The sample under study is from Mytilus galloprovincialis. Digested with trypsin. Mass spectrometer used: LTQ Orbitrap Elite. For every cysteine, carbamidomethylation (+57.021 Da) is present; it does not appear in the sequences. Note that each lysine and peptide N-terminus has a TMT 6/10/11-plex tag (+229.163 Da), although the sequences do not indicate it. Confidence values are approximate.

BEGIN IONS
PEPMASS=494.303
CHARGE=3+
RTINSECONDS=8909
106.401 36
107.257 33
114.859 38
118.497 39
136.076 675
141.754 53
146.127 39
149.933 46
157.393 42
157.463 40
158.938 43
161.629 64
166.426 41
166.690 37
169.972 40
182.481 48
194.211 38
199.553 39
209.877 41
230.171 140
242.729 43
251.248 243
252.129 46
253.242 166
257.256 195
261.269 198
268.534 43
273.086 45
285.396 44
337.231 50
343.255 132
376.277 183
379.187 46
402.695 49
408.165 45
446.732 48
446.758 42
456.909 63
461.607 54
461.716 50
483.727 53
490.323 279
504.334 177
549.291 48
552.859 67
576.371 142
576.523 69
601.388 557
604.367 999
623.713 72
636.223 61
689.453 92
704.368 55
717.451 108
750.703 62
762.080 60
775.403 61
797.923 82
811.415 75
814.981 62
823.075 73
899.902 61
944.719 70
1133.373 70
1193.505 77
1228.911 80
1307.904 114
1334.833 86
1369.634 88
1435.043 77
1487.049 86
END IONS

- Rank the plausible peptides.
  IFNIYPQK
Certainty: 99%

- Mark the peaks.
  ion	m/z
imm(Y)	136.076
whole tag	230.171
b1	343.255
y1	376.277
b2	490.323
y2	504.334
a3	576.371
y3	601.388
b3	604.367
a4	689.453
b4	717.451

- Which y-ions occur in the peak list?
  y1, y2 and y3.

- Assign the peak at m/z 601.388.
  The peak at m/z 601.388 belongs to y3, i.e. the last 3 residues (PQK), charge 1+.

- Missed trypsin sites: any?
  The peptide contains none.

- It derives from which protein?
  dihydropyrimidinase (MGAL_10B083983, A0A8B6H9E3), residues 435 to 442.